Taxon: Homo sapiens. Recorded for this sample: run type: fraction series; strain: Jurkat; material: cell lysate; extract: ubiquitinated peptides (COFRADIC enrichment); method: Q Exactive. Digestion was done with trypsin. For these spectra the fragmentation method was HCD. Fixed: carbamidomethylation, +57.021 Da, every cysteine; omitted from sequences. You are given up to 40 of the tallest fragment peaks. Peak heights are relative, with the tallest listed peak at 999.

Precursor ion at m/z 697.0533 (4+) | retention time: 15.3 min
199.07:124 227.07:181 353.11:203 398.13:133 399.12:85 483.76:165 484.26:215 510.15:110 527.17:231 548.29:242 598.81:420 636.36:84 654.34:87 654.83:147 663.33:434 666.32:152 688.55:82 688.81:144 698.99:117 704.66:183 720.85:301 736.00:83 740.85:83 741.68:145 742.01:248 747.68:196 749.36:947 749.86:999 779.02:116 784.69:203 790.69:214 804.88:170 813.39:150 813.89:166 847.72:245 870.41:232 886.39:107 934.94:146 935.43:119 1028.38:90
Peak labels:
483.76,y8++
548.29,y9++
598.81,y10++
663.33,y11++
720.85,y12++
749.36,y13++
813.39,y14++
870.41,y15++
934.94,y16++
666.32,y17+++
704.66,y18+++
747.68,y19+++
790.69,y20+++
847.72,y22+++
636.36,y5-NH3
654.34,y11-H2O++
654.83,y11-NH3++
740.85,y13-NH3++
804.88,y14-NH3++
227.07,b2-H2O
398.13,b4-H2O
399.12,b4-NH3
527.17,b5-H2O
1028.38,b9-H2O
749.86,y13++ isotope
Proposed sequence: EDGNEEDKENQGDETQ[Deamidated]GQQPPQRR (tentative, 40%); EDGNEEDKENQGDETQGQ[Deamidated]QPPQRR (speculative, 25%); EDGNEEDKENQGDETQGQQ[Deamidated]PPQRR (speculative, 25%); EDGNEEDKENQGDETQGQQPPQ[Deamidated]RR (speculative, 10%)
Organism: Homo sapiens
Measured neutral mass: 2784.184 Da